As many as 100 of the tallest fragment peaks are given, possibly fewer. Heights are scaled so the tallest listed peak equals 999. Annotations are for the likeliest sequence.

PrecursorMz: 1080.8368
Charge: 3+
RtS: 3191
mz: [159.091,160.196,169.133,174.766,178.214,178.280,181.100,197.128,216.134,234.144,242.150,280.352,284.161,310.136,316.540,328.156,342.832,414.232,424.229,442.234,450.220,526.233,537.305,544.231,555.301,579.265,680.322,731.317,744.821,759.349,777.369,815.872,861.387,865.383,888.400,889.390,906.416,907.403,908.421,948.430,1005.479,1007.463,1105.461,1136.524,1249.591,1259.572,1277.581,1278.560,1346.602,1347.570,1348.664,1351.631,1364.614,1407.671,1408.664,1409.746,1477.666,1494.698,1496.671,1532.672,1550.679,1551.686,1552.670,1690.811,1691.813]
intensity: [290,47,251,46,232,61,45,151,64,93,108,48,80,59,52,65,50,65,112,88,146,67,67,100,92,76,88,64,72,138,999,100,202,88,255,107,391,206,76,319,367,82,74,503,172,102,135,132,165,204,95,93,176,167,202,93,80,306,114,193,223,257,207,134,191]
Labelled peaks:
234.144: y2
450.220: y4
579.265: y5
680.322: y6
777.369: y7
906.416: y8
1005.479: y9
1136.524: y10
1249.591: y11
1407.671: y13
1494.698: y14
1690.811: y16
242.150: b2
861.387: b7
948.430: b8
1277.581: b11
1364.614: b12
1550.679: b13
216.134: y2-H2O
759.349: y7-H2O
888.400: y8-H2O
889.390: y8-NH3
1477.666: y14-NH3
1259.572: b11-H2O
1346.602: b12-H2O
1347.570: b12-NH3
1532.672: b13-H2O
865.383: b15-NH3++
908.421: b16-H2O++
169.133: int PV-CO
197.128: int PV
284.161: int PVS
442.234: int PVSGT
544.231: int PTESE
159.091: Imm-W
1408.664: y13 13C
1551.686: b13 13C
1691.813: y16 13C
Putative IDs:
1. LQDYGFHSPTMSWPVSGTLMVEPTESESK	0.99
PTMs: none
Formula: C143H214N34O48S2
Error: +2.9 ppm
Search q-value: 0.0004
Protein: Uncharacterized protein (I4F81_010392, A0ACC3CCR9)
Residues: 880-908
Order not shown by the fragments: L1-Q2, D3-H7, P9-M11, P14-V15, G17-T18, S26-E27, S28-K29

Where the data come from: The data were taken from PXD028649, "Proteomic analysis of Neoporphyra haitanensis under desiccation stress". The specimen is from Pyropia haitanensis. Conditions of this sample: material: thalli; treatment: hydrated (control). The digesting enzyme was trypsin. Peptides were fragmented with HCD and the spectra were recorded on Orbitrap Fusion Lumos.